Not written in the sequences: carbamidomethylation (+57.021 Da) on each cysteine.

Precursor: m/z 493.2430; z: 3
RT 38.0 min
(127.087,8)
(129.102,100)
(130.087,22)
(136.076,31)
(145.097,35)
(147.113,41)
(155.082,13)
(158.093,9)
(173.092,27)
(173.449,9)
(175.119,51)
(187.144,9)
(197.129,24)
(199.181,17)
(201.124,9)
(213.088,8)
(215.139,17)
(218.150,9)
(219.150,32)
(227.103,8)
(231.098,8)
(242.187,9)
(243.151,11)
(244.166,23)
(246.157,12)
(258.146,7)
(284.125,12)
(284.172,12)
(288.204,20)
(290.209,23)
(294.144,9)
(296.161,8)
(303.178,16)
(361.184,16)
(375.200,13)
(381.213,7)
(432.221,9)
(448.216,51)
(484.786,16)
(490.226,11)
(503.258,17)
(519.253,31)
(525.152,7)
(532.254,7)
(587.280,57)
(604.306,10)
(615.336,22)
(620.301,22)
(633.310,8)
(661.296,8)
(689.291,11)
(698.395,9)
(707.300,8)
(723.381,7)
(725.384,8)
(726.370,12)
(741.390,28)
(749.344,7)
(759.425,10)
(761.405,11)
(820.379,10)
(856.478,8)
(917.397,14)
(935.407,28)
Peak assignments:
y_1	175.12
y_3	361.18
y_4	448.22
y_5	519.25
y_6	620.30
y_7	749.34
y_8	820.38
y_9	935.41
y_10 2+	532.25
b_2	173.09
y_1-NH3	158.09
y_9-H2O	917.40
b_2-H2O	155.08
b_3-H2O	284.13
a_2	145.10
Matches: {"ATELKN[Deamidated]AETASGER": "98%"}
Modifications: deamidation on N6; Monoisotopic mass: 1476.7056 Da; Matched intensity: 30%; Cleavages seen: 10 of 13; Taxon: Fusobacterium nucleatum; Observed mass: 1476.707 Da

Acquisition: Biological source: Fusobacterium nucleatum subsp. nucleatum ATCC 23726. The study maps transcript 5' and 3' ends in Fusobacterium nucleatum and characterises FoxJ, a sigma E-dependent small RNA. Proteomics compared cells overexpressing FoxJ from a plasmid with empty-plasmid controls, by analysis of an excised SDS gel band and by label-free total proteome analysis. Sample conditions: strain: ATCC 23726; material: cells; genome: NZ_CP028109.1. The digest was prepared with trypsin. MS2 spectra: HCD, acquired on Orbitrap Fusion.